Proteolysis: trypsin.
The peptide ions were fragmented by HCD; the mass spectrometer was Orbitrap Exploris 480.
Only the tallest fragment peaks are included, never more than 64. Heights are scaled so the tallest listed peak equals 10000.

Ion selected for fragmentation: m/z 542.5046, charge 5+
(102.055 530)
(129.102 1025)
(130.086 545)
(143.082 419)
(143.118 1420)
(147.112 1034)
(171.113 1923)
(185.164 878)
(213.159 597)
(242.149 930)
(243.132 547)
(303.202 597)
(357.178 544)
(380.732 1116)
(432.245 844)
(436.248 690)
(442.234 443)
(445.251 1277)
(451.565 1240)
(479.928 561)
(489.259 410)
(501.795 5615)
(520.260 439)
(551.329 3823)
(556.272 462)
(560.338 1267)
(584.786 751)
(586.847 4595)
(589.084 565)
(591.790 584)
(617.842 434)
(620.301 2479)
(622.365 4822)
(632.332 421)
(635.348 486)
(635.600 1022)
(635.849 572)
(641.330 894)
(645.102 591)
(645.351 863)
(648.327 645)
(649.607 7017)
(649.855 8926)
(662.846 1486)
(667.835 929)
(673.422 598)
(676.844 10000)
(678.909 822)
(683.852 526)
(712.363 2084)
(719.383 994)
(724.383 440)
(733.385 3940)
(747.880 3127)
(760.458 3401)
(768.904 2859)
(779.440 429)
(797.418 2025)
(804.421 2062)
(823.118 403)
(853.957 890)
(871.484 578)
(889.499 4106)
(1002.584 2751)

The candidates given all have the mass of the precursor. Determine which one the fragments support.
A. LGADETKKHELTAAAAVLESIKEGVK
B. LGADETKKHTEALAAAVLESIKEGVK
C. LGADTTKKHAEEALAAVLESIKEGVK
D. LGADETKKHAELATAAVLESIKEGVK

C
b and y ions with a match: 23 for A, 24 for B, 27 for C and 23 for D.

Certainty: secure
Labelled peaks: {"y1": 147.112, "y3": 303.202, "y4": 432.245, "y5": 560.338, "y6": 673.422, "y7": 760.458, "y7²⁺": 380.732, "y8": 889.499, "y8²⁺": 445.251, "y9": 1002.584, "y9²⁺": 501.795, "y10²⁺": 551.329, "y11²⁺": 586.847, "y12²⁺": 622.365, "y13²⁺": 678.909, "y23³⁺": 823.118, "b2": 171.113, "b3": 242.149, "b4": 357.178, "b12²⁺": 641.330, "b13²⁺": 676.844, "b13³⁺": 451.565, "b14²⁺": 733.385, "b14³⁺": 489.259, "b15²⁺": 768.904, "b16²⁺": 804.421, "b17²⁺": 853.957, "y1-H2O": 129.102, "y1-NH3": 130.086, "y8-H2O": 871.484, "y8-H2O²⁺": 436.248, "b13-H2O²⁺": 667.835, "b14-H2O²⁺": 724.383, "a2": 143.118, "int AA": 143.082, "int VL-CO": 185.164, "int VL": 213.159, "int LE": 243.132, "immonium E": 102.055}